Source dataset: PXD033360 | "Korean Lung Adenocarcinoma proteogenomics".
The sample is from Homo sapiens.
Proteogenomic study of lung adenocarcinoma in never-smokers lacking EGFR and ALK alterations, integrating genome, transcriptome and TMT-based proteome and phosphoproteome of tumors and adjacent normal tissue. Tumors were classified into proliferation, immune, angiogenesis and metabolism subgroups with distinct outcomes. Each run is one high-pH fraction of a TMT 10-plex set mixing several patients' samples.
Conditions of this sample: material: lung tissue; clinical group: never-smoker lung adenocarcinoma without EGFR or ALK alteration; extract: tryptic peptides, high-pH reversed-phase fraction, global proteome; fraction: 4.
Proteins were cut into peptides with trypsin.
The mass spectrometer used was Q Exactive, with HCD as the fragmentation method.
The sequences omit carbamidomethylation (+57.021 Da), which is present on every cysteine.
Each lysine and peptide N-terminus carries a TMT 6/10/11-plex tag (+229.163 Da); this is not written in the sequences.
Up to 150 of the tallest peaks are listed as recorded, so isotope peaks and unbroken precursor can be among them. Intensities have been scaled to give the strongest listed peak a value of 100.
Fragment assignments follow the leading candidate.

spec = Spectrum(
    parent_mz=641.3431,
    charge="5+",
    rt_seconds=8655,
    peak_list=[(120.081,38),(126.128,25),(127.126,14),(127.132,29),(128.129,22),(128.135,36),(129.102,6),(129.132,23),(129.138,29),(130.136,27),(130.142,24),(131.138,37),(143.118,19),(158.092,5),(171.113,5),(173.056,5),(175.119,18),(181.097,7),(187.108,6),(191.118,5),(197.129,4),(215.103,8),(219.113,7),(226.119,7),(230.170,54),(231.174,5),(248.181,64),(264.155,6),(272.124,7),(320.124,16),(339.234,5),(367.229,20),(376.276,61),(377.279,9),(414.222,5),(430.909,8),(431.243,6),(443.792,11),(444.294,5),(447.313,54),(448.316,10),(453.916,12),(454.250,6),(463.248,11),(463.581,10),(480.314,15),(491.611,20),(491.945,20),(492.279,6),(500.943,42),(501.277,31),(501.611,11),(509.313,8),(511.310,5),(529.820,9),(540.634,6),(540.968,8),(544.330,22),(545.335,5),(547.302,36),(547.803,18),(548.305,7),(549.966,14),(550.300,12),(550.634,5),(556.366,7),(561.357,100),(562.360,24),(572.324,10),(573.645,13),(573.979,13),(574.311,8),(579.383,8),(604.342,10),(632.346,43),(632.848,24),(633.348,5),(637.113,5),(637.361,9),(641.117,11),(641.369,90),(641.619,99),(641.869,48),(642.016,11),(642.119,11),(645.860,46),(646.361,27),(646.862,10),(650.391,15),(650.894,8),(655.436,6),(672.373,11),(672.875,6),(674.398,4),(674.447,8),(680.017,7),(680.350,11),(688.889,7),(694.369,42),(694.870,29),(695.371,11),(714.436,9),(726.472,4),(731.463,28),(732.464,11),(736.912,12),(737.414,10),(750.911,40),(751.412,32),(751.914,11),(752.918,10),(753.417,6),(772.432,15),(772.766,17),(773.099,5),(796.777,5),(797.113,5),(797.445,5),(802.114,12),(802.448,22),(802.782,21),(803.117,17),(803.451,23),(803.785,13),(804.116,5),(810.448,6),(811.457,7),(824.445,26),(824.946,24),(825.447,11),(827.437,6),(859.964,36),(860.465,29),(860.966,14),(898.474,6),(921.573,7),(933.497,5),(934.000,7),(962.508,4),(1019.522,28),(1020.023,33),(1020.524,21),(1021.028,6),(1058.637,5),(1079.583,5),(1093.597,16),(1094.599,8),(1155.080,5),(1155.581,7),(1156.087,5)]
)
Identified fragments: imm. F = 120.081; reporter ion = 126.128; reporter ion = 127.126; reporter ion = 127.132; reporter ion = 128.129; reporter ion = 128.135; reporter ion = 129.132; reporter ion = 129.138; reporter ion = 130.136; reporter ion = 130.142; reporter ion = 131.138; cleaved tag = 230.170; cleaved tag+i = 231.174; int. GDV = 272.124; int. FGD = 320.124; a1 = 339.234; b1 = 367.229; y1 = 376.276; y1+i = 377.279; y2 = 447.313; y2+i = 448.316; b2 = 480.314; y3-NH3 = 544.330; y3-NH3+i = 545.335; b8^2 = 547.302; b8^2+i = 547.803; b8^2+2i = 548.305; y3 = 561.357; y3+i = 562.360; b3 = 579.383; y4 = 674.447; y5-NH3 = 714.436; y5 = 731.463; y5+i = 732.464; y16^2 = 933.497; y16^2+i = 934.000; b8 = 1093.597; b8+i = 1094.599
Likeliest peptide: HLVGGERDPM[+15.9949]NLFAFGDVDGVGINAK [very likely]
Chemical formula: C136[13C]8H226N36[15N]2O42S
Theoretical neutral mass: 3201.6647 Da
Intensity explained: 34%
Bonds covered: 10 of 25
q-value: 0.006
Source protein: NHL repeat-containing protein 2 (NHLRC2, Q8NBF2)
Residues: 448-473